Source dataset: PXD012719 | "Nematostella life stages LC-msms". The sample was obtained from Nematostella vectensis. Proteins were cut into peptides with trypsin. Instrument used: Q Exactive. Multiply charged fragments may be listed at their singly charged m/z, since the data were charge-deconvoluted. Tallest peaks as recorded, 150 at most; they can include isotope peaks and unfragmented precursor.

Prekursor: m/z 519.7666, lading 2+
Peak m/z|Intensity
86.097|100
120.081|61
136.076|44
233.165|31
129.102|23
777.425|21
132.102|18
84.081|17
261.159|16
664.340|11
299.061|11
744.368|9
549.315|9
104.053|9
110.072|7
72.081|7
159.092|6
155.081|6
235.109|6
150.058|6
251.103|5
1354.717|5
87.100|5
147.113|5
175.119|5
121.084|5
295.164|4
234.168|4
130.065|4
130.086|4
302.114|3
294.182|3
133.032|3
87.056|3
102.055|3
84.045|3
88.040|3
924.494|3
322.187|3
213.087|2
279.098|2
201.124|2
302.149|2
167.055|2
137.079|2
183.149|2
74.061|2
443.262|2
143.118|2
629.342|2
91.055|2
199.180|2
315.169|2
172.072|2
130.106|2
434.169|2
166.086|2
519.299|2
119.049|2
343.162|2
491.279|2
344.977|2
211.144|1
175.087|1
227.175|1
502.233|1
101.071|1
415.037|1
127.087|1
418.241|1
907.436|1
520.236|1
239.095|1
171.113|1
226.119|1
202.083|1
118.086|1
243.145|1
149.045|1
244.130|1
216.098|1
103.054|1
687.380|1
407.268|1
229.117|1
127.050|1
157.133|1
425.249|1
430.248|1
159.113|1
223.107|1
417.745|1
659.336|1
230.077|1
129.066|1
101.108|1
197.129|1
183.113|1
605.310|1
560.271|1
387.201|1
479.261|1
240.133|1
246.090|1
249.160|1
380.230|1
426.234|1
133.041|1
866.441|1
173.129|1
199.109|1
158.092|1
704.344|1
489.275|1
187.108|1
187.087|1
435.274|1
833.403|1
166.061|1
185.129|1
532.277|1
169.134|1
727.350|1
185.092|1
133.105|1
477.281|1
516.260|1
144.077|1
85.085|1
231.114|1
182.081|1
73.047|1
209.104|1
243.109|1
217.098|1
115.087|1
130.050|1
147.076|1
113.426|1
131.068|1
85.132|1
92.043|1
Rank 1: KNSIWDYL (35%); alternatively another sequence or form (65%)
Precursor neutral mass: 1037.519 Da
What each peak is: 84.081 = imm(K-NH3) | 85.085 = imm(K-NH3) isotope | 86.097 = imm(L/I) | 87.056 = imm(N) | 87.100 = imm(L/I) isotope | 88.040 = imm(D) | 101.108 = a1 | 132.102 = y1 | 133.105 = y1 isotope | 136.076 = imm(Y) | 137.079 = imm(Y) isotope | 159.092 = imm(W) | 226.119 = b2-NH3 | 243.145 = b2 | 295.164 = y2 | 315.169 = b5(2+) | 387.201 = internal SIW | 425.249 = b4-H2O | 426.234 = b4-NH3 | 443.262 = b4 | 502.233 = internal SIWD | 629.342 = b5 | 727.350 = b6-NH3 | 744.368 = b6 | 907.436 = b7